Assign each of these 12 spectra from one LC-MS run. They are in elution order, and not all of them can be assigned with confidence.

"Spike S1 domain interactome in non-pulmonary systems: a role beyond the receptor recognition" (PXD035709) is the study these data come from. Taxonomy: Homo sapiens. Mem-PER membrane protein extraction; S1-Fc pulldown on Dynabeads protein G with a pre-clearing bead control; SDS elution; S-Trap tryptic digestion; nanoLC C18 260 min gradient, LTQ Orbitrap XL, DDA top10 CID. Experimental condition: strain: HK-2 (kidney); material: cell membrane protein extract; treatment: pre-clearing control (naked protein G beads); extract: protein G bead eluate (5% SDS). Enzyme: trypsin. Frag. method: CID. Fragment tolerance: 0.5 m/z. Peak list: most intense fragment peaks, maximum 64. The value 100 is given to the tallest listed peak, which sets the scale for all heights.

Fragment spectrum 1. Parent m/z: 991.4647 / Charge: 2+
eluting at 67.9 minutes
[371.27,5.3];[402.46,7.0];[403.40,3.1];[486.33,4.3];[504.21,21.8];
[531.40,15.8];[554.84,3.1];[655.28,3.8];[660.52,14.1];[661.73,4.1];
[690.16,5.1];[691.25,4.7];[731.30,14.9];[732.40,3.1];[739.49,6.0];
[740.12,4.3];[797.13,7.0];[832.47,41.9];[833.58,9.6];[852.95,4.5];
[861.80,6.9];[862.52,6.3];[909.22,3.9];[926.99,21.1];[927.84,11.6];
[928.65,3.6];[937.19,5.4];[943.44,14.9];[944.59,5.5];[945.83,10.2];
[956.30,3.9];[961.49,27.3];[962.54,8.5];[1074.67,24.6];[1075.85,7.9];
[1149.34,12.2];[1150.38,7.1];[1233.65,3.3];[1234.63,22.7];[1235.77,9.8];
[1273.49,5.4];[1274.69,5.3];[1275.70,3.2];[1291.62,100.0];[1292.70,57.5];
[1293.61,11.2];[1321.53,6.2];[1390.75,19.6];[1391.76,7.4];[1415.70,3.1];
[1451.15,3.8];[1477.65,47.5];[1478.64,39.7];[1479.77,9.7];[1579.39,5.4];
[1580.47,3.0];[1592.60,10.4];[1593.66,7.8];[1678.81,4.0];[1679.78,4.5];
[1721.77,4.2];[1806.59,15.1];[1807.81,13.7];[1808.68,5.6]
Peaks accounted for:
m/z 371.27: b_3-H2O
m/z 402.46: y_3
m/z 486.33: b_4-H2O
m/z 504.21: b_4
m/z 531.40: y_4
m/z 660.52: y_5
m/z 690.16: b_6
m/z 731.30: y_6
m/z 732.40: y_6 isotope
m/z 739.49: y_13^2+
m/z 797.13: y_14^2+
m/z 832.47: y_7
m/z 833.58: y_7 isotope
m/z 926.99: y_16^2+
m/z 943.44: y_8-H2O
m/z 961.49: y_8
m/z 962.54: y_8 isotope
m/z 1074.67: y_9
m/z 1075.85: y_9 isotope
m/z 1149.34: b_10
m/z 1150.38: b_10 isotope
m/z 1233.65: b_11-NH3
m/z 1234.63: y_10
m/z 1235.77: y_10 isotope
m/z 1273.49: y_11-H2O
m/z 1291.62: y_11
m/z 1292.70: y_11 isotope
m/z 1321.53: b_12
m/z 1390.75: y_12
m/z 1391.76: y_12 isotope
m/z 1477.65: y_13
m/z 1478.64: y_13 isotope
m/z 1592.60: y_14
m/z 1593.66: y_14 isotope
m/z 1678.81: b_15
m/z 1679.78: b_15 isotope
m/z 1721.77: y_15
m/z 1806.59: b_16
Peptide matches: {"KMEDSVGC(+57.02)LETAEEVKR at M+1": "highly likely, 90%"}
Formula: C80H137N23O31S2; Intensity explained: 81%; Residues the ladder does not order: none

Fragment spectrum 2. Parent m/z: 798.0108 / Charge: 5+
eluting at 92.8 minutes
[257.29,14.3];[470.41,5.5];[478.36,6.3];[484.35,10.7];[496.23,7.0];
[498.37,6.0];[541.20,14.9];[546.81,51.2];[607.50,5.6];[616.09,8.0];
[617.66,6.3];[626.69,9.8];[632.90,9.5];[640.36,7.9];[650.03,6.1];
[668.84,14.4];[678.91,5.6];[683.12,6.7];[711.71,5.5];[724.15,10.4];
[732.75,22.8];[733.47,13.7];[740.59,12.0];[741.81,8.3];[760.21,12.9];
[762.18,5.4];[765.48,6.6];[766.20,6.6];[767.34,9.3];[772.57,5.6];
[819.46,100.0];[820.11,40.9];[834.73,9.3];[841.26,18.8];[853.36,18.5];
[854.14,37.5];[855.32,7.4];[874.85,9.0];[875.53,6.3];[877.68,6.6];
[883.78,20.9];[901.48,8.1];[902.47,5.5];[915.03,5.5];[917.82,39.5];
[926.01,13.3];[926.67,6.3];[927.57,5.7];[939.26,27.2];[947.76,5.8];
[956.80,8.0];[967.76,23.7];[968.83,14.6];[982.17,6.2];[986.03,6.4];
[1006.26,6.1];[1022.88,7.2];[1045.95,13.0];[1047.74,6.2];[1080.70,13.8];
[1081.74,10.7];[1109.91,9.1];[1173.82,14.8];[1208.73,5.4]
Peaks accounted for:
m/z 478.36: y_9^2+
m/z 484.35: b_4
m/z 541.20: b_9^2+
m/z 668.84: b_11^2+ or y_18-H2O^3+
m/z 678.91: y_12^2+
m/z 740.59: b_18^3+
m/z 765.48: y_7-H2O
m/z 819.46: y_15^2+
m/z 883.78: y_23^3+ or y_16^2+
m/z 917.82: b_15^2+
m/z 947.76: y_17^2+
m/z 967.76: b_8
m/z 968.83: b_8 isotope
m/z 982.17: b_16^2+
m/z 1045.95: b_17^2+
m/z 1080.70: b_9
m/z 1081.74: b_9 isotope
m/z 1208.73: b_10
Peptide matches: {"RAQQEQLLLQKQLQQ(+0.98)QQQQPPSQLC(+57.02)TAPASSHER at M+2": "less likely, 30%", "RAQQEQLLLQKQLQQQ(+0.98)QQQPPSQLC(+57.02)TAPASSHER at M+2": "less likely, 20%", "RAQQEQLLLQKQLQQQQQQPPSQLC(+57.02)TAPASSHER at M+3": "less likely, 10%", "RAQQEQLLLQKQ(+0.98)LQQQQQQPPSQLC(+57.02)TAPASSHER at M+2": "less likely, 5%", "another sequence or form": "less likely, 35%"}
Deamidation and a 13C precursor both add about 1 Da.

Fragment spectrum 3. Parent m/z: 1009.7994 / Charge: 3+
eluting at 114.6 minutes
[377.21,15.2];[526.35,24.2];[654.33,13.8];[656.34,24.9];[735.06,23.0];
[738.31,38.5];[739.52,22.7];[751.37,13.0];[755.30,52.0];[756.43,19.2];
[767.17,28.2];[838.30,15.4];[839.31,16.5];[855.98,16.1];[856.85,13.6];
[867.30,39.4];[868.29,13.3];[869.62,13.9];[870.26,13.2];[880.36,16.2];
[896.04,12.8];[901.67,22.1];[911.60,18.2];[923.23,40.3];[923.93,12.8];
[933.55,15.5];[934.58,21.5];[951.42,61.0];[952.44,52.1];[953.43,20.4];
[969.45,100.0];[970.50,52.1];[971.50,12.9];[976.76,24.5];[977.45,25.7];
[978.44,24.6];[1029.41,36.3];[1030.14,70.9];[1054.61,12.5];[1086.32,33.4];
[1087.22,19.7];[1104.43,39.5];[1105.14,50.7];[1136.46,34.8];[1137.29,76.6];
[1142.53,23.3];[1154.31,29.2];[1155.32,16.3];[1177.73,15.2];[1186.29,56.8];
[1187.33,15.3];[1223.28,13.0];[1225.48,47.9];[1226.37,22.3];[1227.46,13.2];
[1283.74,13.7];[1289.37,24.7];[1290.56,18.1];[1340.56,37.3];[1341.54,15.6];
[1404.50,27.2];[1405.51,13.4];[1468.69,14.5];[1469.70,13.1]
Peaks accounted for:
m/z 377.21: y_3
m/z 654.33: y_16^3+
m/z 656.34: b_6
m/z 738.31: y_6
m/z 755.30: b_7
m/z 756.43: b_7 isotope
m/z 838.30: b_8-H2O
m/z 839.31: b_8-NH3
m/z 855.98: y_22^3+
m/z 867.30: y_7
m/z 868.29: y_7 isotope
m/z 869.62: b_16^2+
m/z 951.42: b_9-H2O or b_25^3+
m/z 969.45: b_9
m/z 970.50: b_9 isotope
m/z 977.45: y_8-H2O
m/z 1029.41: y_17^2+
m/z 1086.32: y_18^2+
m/z 1136.46: y_19^2+
m/z 1142.53: y_9
m/z 1186.29: y_20^2+
m/z 1289.37: y_10
m/z 1290.56: y_10 isotope
m/z 1340.56: y_23^2+
m/z 1404.50: y_11
m/z 1405.51: y_11 isotope
Peptide matches: {"FLSNGHVTIPGQQDKDM(+15.99)FQETMEAMR at M+1": "about even, 50%", "FLSNGHVTIPGQQ(+0.98)DKDM(+15.99)FQETMEAMR": "less likely, 10%", "FLSNGHVTIPGQ(+0.98)QDKDM(+15.99)FQETMEAMR": "less likely, 10%", "FLSN(+0.98)GHVTIPGQQDKDM(+15.99)FQETMEAMR": "less likely, 10%", "another sequence or form": "less likely, 20%"}

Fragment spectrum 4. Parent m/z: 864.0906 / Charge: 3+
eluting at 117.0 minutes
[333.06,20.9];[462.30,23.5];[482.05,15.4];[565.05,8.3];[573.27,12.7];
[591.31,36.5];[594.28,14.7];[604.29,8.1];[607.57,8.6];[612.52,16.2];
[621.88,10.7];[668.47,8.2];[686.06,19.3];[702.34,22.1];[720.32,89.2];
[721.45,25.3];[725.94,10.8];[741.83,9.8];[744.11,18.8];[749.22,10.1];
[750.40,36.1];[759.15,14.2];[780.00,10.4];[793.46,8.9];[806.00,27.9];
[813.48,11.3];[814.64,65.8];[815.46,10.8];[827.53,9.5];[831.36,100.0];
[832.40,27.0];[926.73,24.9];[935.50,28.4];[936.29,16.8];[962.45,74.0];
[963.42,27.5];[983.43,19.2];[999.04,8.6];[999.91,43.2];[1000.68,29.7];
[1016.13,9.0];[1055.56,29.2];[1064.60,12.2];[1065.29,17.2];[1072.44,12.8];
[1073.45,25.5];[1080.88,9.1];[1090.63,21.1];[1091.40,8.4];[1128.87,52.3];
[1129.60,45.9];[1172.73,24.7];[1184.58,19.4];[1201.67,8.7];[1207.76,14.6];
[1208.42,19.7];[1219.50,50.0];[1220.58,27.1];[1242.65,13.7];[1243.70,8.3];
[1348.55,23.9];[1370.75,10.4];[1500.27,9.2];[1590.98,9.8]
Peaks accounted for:
m/z 333.06: y_3
m/z 462.30: y_4
m/z 482.05: y_8^2+
m/z 565.05: b_9^2+
m/z 573.27: y_5-H2O
m/z 591.31: y_5
m/z 612.52: b_10-H2O^2+
m/z 686.06: b_11^2+
m/z 702.34: y_6-H2O
m/z 720.32: y_6
m/z 721.45: y_6 isotope
m/z 750.40: b_12^2+
m/z 814.64: b_13^2+
m/z 831.36: y_7-H2O
m/z 832.40: y_7-H2O isotope
m/z 926.73: b_15-H2O^2+
m/z 935.50: b_15^2+
m/z 962.45: y_8
m/z 963.42: y_8 isotope
m/z 999.91: b_16^2+
m/z 1055.56: b_17-H2O^2+
m/z 1064.60: b_17^2+
m/z 1072.44: y_9-H2O
m/z 1073.45: y_9-NH3
m/z 1090.63: y_9
m/z 1128.87: b_18^2+ or b_9
m/z 1172.73: b_19^2+
m/z 1208.42: b_20^2+
m/z 1219.50: y_10
m/z 1220.58: y_10 isotope
m/z 1348.55: y_11
m/z 1370.75: b_11
Peptide matches: {"KKMQQNIQELEEQLEEEESAR at M+1": "more likely than not, 70%", "KKMQQN(+0.98)IQELEEQLEEEESAR": "less likely, 5%", "another sequence or form": "less likely, 25%"}

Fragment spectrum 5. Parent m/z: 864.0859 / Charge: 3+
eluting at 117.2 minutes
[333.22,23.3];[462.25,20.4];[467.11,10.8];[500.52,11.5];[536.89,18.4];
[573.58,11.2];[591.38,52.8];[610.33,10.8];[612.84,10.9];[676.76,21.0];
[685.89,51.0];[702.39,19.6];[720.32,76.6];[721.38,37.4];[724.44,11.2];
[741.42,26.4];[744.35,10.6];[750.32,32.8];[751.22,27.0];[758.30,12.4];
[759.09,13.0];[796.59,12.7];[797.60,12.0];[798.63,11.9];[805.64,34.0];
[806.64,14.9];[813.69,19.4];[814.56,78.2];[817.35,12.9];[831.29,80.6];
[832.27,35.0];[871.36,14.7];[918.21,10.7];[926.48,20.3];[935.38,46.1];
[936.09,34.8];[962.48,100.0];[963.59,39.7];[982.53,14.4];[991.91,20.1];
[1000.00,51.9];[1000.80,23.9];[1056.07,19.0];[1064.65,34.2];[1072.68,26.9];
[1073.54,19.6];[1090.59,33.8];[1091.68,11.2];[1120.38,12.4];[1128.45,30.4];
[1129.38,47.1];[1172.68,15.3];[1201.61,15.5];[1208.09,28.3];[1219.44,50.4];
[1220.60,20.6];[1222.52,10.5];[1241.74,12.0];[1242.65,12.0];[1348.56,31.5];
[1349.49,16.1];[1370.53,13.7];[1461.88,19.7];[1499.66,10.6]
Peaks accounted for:
m/z 333.22: y_3
m/z 462.25: y_4
m/z 500.52: b_8^2+
m/z 591.38: y_5
m/z 610.33: y_10^2+
m/z 685.89: b_11^2+
m/z 702.39: y_6-H2O
m/z 720.32: y_6
m/z 721.38: y_6 isotope
m/z 741.42: b_6-NH3 or b_12-H2O^2+
m/z 750.32: b_12^2+
m/z 758.30: b_6
m/z 805.64: b_13-H2O^2+ or b_20^3+
m/z 814.56: b_13^2+
m/z 871.36: b_7 or b_14^2+
m/z 926.48: b_15-H2O^2+
m/z 935.38: b_15^2+
m/z 962.48: y_8
m/z 963.59: y_8 isotope
m/z 982.53: b_8-NH3
m/z 1000.00: b_16^2+
m/z 1064.65: b_17^2+
m/z 1090.59: y_9
m/z 1091.68: y_9 isotope
m/z 1128.45: b_9
m/z 1129.38: b_18^2+
m/z 1172.68: b_19^2+
m/z 1208.09: b_20^2+
m/z 1219.44: y_10
m/z 1220.60: y_10 isotope
m/z 1241.74: b_10
m/z 1348.56: y_11
m/z 1349.49: y_11 isotope
m/z 1370.53: b_11
m/z 1461.88: y_12
m/z 1499.66: b_12
Peptide matches: {"KKMQQNIQELEEQLEEEESAR at M+1": "highly likely, 90%"}
Formula: C106H177N31O42S; Intensity explained: 68%; Residues the ladder does not order: K1-N6, I7-Q8, L14-E15

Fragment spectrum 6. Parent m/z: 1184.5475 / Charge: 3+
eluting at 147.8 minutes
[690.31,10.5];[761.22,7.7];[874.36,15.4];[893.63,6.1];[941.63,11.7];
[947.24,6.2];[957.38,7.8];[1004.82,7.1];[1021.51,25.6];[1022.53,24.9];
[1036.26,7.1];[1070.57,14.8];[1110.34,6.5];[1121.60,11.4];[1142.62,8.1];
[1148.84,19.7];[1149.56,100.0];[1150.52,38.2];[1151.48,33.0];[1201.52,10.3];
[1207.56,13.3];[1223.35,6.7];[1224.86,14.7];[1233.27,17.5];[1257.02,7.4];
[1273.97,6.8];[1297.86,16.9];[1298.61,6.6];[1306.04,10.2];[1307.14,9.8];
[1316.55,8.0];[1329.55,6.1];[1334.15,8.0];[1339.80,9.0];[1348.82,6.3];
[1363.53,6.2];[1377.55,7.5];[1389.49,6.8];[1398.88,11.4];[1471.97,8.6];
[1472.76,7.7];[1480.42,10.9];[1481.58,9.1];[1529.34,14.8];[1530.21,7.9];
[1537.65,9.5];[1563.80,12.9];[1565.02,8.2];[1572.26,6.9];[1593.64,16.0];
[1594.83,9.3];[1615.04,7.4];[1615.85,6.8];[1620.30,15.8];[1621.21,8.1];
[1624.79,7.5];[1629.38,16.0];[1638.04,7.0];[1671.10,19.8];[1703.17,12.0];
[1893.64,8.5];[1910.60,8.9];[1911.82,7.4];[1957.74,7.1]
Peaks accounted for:
m/z 690.31: b_5
m/z 761.22: b_6
m/z 874.36: b_7
m/z 893.63: y_23^3+
m/z 941.63: y_8
m/z 1021.51: b_8
m/z 1036.26: y_18^2+
m/z 1070.57: y_9
m/z 1201.52: y_21^2+
m/z 1207.56: y_10
m/z 1257.02: y_22-H2O^2+
m/z 1306.04: b_22^2+
m/z 1316.55: b_11-H2O
m/z 1339.80: y_23^2+
m/z 1377.55: y_12
m/z 1537.65: y_13 or b_26^2+
m/z 1572.26: b_27-H2O^2+
m/z 1703.17: b_29^2+ or y_29^2+
m/z 1957.74: y_17
Peptide matches: {"FRC(+57.02)PEALFQ(+0.98)PSFLGM(+15.99)ESC(+57.02)GIHETTFNSIMK": "highly likely, 95%"}
Formula: C156H235N39O48S4; Intensity explained: 25%; Residues the ladder does not order: F1-E5, P10-F12, G14-C18, G19-I20, T23-K30

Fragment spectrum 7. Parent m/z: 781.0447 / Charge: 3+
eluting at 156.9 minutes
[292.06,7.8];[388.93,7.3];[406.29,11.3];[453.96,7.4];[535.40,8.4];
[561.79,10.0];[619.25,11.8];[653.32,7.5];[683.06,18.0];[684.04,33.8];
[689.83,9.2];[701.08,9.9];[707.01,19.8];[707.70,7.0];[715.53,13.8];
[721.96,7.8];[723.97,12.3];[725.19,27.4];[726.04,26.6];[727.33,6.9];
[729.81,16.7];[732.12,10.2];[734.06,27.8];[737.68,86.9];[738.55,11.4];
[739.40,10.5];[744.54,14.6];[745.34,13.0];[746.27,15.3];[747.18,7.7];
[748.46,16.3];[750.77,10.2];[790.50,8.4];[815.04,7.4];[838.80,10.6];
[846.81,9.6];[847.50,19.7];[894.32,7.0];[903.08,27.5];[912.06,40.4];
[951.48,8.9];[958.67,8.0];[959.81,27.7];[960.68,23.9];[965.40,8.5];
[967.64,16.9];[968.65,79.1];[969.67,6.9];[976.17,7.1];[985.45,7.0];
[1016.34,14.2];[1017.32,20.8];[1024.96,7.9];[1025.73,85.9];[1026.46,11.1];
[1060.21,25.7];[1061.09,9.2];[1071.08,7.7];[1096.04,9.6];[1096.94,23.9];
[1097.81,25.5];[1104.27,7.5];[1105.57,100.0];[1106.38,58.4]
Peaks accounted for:
m/z 292.06: y_2
m/z 406.29: y_3
m/z 561.79: b_10^2+
m/z 619.25: b_11^2+
m/z 734.06: b_13^2+
m/z 790.50: b_14^2+
m/z 847.50: b_15^2+
m/z 903.08: b_16-H2O^2+
m/z 912.06: b_16^2+
m/z 968.65: b_17^2+
m/z 976.17: y_17-H2O^2+
m/z 985.45: y_17^2+
m/z 1025.73: b_18^2+
m/z 1105.57: b_19^2+
Peptide matches: {"EENVGLHQ(+0.98)TLDQTLNELNC(+57.02)I": "about even, 45%", "EEN(+0.98)VGLHQTLDQTLNELNC(+57.02)I": "about even, 45%"}
The site of the modification is ambiguous.

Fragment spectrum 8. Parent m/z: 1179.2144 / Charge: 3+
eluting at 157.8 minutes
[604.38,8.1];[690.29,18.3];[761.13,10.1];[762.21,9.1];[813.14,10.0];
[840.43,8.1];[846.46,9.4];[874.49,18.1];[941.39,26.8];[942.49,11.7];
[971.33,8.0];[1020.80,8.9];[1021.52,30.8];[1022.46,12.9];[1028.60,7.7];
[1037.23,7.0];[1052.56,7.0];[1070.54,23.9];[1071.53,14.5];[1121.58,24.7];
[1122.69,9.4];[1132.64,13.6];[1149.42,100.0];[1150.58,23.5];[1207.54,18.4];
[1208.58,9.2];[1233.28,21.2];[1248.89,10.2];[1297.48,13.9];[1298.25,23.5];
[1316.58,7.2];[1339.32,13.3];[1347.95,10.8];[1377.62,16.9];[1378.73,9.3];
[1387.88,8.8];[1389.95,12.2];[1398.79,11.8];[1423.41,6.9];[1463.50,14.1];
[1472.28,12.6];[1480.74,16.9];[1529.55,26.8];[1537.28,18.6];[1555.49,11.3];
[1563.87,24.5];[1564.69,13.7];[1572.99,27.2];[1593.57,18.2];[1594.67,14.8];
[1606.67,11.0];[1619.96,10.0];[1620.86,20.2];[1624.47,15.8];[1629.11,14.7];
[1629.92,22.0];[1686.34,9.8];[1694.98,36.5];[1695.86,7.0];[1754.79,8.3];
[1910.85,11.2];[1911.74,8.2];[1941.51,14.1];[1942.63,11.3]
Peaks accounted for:
m/z 604.38: y_10^2+
m/z 690.29: b_5
m/z 761.13: b_6
m/z 840.43: y_7
m/z 874.49: b_7
m/z 941.39: y_8
m/z 942.49: y_8 isotope
m/z 971.33: y_17^2+
m/z 1021.52: b_8
m/z 1022.46: b_8 isotope
m/z 1052.56: y_9-H2O
m/z 1070.54: y_9
m/z 1071.53: y_9 isotope
m/z 1149.42: b_9
m/z 1150.58: b_9 isotope
m/z 1207.54: y_10
m/z 1208.58: y_10 isotope
m/z 1233.28: b_21^2+
m/z 1297.48: b_22^2+
m/z 1316.58: b_11-NH3
m/z 1347.95: b_23^2+
m/z 1377.62: y_12
m/z 1378.73: y_12 isotope
m/z 1387.88: y_24^2+
m/z 1398.79: b_24^2+
m/z 1423.41: y_25^2+
m/z 1472.28: b_25^2+
m/z 1480.74: b_12
m/z 1529.55: b_26^2+
m/z 1563.87: b_27-H2O^2+
m/z 1572.99: b_27^2+
m/z 1593.57: b_13
m/z 1594.67: b_13 isotope
m/z 1606.67: y_14-H2O
m/z 1624.47: y_14
m/z 1629.11: b_28^2+
m/z 1694.98: b_29^2+
m/z 1910.85: b_16
m/z 1911.74: b_16 isotope
Peptide matches: {"FRC(+57.02)PEALFQPSFLGMESC(+57.02)GIHETTFNSIMK at M+1": "highly likely, 90%"}
Formula: C156H236N40O46S4; Intensity explained: 68%; Residues the ladder does not order: F1-E5, P10-F12, G14-E16, S17-C18, G19-I20

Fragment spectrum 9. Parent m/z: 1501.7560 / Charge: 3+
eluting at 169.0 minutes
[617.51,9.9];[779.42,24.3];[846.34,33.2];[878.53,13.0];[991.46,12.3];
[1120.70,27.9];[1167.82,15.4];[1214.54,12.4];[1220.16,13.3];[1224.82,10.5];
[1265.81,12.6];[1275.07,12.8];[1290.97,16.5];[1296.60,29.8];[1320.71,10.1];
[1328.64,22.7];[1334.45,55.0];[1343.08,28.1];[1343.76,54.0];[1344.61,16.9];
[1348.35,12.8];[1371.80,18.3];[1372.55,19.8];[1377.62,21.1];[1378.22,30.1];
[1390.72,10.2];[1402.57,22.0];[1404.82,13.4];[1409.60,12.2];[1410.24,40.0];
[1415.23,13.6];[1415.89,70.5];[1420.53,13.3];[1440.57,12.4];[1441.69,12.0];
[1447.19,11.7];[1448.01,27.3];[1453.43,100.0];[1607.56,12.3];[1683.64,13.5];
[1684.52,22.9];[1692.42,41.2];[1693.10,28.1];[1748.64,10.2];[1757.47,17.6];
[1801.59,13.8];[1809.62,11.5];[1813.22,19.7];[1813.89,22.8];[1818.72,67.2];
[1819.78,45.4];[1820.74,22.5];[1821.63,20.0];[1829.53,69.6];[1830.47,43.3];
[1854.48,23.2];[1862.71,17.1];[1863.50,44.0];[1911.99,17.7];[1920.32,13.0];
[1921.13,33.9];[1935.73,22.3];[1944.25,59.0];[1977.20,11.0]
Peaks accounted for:
m/z 617.51: y_5
m/z 779.42: b_7
m/z 846.34: y_7
m/z 878.53: b_8
m/z 991.46: b_9
m/z 1120.70: b_10
m/z 1167.82: b_21^2+
m/z 1220.16: y_21^2+ or b_33^3+
m/z 1265.81: b_23-H2O^2+
m/z 1296.60: b_35^3+
m/z 1328.64: y_12-H2O
m/z 1334.45: b_24-H2O^2+ or b_36^3+
m/z 1343.08: b_24^2+
m/z 1348.35: y_24^2+
m/z 1402.57: b_13-H2O
m/z 1404.82: y_25^2+
m/z 1420.53: b_13
m/z 1453.43: b_39^3+
m/z 1692.42: y_30^2+
m/z 1813.89: y_32^2+
m/z 1818.72: y_16
m/z 1819.78: y_16 isotope
m/z 1829.53: b_33^2+
m/z 1920.32: y_34^2+
m/z 1944.25: b_35^2+
m/z 1977.20: y_35^2+
Peptide matches: {"LGEHNIDVLEGNEQFINAAK(+27.99)IITHPNFNGNTLDNDIMLIK": "less likely, 30%", "LGEHNIDVLEGNEQFINAAKIIT(+27.99)HPNFNGNTLDNDIMLIK": "less likely, 10%", "another sequence or form": "about even, 60%"}
The site of the modification is ambiguous.

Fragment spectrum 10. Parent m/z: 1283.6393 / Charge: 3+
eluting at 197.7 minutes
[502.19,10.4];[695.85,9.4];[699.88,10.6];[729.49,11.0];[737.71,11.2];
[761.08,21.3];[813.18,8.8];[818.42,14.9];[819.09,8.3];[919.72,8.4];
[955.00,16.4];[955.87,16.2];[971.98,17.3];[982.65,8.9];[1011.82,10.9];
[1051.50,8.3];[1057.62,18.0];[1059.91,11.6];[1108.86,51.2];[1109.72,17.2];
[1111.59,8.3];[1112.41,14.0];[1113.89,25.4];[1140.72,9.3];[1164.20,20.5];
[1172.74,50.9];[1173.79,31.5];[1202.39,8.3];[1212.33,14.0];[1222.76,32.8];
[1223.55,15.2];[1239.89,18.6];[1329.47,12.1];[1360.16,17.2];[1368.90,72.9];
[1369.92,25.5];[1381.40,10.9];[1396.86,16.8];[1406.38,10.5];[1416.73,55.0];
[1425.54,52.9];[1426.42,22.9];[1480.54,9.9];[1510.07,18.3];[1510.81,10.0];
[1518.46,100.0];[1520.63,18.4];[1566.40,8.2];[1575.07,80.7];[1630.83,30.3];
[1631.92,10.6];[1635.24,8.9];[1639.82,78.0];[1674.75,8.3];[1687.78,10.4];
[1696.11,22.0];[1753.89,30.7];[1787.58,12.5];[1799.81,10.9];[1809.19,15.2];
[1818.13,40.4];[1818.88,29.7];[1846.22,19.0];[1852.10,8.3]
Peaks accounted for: nothing assigned
Peptide matches: no peptide assigned

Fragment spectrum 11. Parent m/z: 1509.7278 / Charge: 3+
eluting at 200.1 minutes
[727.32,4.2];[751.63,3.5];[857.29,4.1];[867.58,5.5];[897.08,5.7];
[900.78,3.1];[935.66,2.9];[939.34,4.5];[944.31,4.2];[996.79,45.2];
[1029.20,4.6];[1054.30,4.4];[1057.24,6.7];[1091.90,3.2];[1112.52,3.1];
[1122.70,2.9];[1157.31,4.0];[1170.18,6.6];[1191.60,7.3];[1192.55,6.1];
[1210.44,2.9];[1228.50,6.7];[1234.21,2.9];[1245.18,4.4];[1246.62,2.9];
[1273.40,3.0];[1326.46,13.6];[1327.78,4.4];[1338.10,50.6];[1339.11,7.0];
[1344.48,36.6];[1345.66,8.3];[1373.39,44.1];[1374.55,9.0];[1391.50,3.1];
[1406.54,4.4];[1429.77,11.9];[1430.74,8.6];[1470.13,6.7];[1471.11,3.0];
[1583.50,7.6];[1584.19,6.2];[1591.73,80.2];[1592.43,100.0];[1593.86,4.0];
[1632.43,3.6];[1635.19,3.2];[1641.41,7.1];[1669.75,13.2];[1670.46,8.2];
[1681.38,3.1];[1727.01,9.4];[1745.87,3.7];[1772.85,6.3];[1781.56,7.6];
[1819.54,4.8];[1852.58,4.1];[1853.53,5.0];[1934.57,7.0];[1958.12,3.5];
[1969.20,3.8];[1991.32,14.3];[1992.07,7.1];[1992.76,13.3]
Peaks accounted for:
m/z 996.79: y_17^2+
m/z 1057.24: b_9-H2O
m/z 1228.50: b_11-NH3
m/z 1326.46: b_12-H2O
m/z 1338.10: y_23^2+
m/z 1344.48: b_12
m/z 1345.66: b_12 isotope
m/z 1373.39: y_24^2+ or b_25^2+
m/z 1429.77: y_25^2+
m/z 1591.73: y_28^2+
m/z 1641.41: y_29^2+
m/z 1669.75: y_30^2+
m/z 1819.54: y_32^2+
m/z 1934.57: y_34^2+
m/z 1992.07: y_17
Peptide matches: {"EAMQQADDWLGVPQVIAPEEIVDPNVDEHSVMTYLSQFPK at M+1": "more likely than not, 70%", "EAMQQADDWLGVPQVIAPEEIVDPN(+0.98)VDEHSVMTYLSQFPK": "less likely, 10%", "another sequence or form": "less likely, 20%"}

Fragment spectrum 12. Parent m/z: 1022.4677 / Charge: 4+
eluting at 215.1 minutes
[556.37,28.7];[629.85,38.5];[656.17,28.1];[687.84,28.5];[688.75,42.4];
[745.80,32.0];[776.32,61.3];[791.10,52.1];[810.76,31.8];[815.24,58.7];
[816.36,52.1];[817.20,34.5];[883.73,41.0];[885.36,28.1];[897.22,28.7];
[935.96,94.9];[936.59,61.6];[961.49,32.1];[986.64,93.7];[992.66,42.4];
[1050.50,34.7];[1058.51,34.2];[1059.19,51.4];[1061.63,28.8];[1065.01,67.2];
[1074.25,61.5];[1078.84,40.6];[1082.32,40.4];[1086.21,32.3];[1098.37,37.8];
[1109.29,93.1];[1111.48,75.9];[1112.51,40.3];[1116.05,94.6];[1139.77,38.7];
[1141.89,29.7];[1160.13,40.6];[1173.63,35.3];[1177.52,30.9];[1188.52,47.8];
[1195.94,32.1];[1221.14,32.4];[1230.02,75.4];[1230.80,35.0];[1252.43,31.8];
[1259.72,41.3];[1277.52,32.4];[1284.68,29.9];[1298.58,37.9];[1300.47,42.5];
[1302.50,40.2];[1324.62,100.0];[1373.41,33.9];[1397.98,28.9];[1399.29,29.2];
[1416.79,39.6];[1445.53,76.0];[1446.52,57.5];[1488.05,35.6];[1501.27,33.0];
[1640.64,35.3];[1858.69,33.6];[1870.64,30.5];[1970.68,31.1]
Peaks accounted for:
m/z 556.37: y_9^2+
m/z 885.36: y_7
m/z 1078.84: b_20^2+
m/z 1109.29: y_20^2+
m/z 1111.48: y_9
m/z 1112.51: y_9 isotope
m/z 1173.63: y_21^2+
m/z 1373.41: y_11
Peptide matches: {"SLGQNPTEAELQDMINEVDADGN(+0.98)GTIDFPEFLTM(+15.99)MAR": "less likely, 15%", "SLGQNPTEAELQDMINEVDADGNGTIDFPEFLTM(+15.99)MAR at M+1": "less likely, 10%", "SLGQN(+0.98)PTEAELQDMINEVDADGNGTIDFPEFLTM(+15.99)MAR": "less likely, 5%", "another sequence or form": "more likely than not, 70%"}